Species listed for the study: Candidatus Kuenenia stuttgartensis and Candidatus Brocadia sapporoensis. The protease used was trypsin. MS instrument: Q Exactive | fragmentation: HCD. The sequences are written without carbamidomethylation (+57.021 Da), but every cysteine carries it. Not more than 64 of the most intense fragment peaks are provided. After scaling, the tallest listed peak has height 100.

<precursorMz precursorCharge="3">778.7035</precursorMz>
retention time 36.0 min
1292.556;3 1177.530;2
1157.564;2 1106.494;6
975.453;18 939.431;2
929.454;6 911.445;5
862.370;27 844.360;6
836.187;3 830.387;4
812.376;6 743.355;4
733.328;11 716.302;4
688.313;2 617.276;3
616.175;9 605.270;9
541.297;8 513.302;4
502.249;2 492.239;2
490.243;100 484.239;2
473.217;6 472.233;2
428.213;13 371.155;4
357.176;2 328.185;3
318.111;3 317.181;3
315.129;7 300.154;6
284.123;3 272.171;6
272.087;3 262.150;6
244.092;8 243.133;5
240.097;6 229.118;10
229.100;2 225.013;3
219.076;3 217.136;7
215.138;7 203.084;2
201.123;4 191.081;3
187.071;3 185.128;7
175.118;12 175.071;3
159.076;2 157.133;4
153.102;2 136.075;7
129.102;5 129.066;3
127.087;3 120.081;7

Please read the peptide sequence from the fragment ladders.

Precursor m/z = 778.7035, charge = 3+, neutral mass = 2333.089 Da.

The y series goes from the C-terminus, and its starting value is water plus a proton (19.018):
y1 175.118: +156.100 = R
y2 262.150: +87.032 = S
y4 490.243: +228.093 = a mass that would fit D + L/I, or E + V, or M + P, or N + N
y5 605.270: +115.027 = D
y6 733.328: +128.058 = Q
y7 862.370: +129.042 = E
y8 975.453: +113.083 = L/I
y9 1106.494: +131.041 = M
y10 1177.530: +71.036 = A
y11 1292.556: +115.026 = D
MH+ - last y ion: 1041.54 = residues left unassigned

Starting from a proton (1.007), the b series reads from the N-terminus:
b2 185.128: +184.121 = a mass that would fit A + L/I
b3 300.154: +115.026 = D
b4 428.213: +128.059 = Q
b5 541.297: +113.084 = L/I
b7 743.355: +202.058 = a mass that would fit A + M, or D + S
b8 830.387: +87.032 = S
b9 929.454: +99.067 = V
b11 1157.564: +228.110 = a mass that would fit D + L/I, or E + V, or M + P

The complement of y 1292.556 lies 113.09 from b 929.454: L/I

That gives [184.121]DQL[202.058]SVLDAMLEQD[228.093]SR; these steps do not settle the rest. Mass does not tell L from I, so L stands for either.

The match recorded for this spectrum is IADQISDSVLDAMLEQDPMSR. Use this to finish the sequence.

The gap of 184.121 is IA, calculated 184.121.
The gap of 202.058 is SD, calculated 202.059.
The gap of 228.093 is PM, calculated 228.093.
Peptide mass: 2333.088 Da (calculated).

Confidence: very strong, 99%
Peak annotations:
mz,ion
490.24,y4+
862.37,y7+
975.45,y8+
428.21,b4+
175.12,y1+
733.33,y6+
229.12,internal LD
605.27,y5+
244.09,internal DQ
541.30,b5+
315.13,internal ADQ
185.13,b2+
215.14,internal LE-CO
1106.49,y9+
473.22,y4-NH3+
300.15,b3+
262.15,y2+
929.45,b9+
812.38,b8-H2O+
844.36,y7-H2O+
243.13,internal LE
911.45,b9-H2O+
743.36,b7+
201.12,internal IS
513.30,a5+
716.30,y6-NH3+
157.13,a2+
830.39,b8+
187.07,internal AD
328.19,internal VLD
318.11,internal DAM
1292.56,y11+
159.08,internal AD-CO
357.18,internal DQI
472.23,y4-H2O+
1157.56,b11+
1177.53,y10+
203.08,internal AM
229.10,internal PM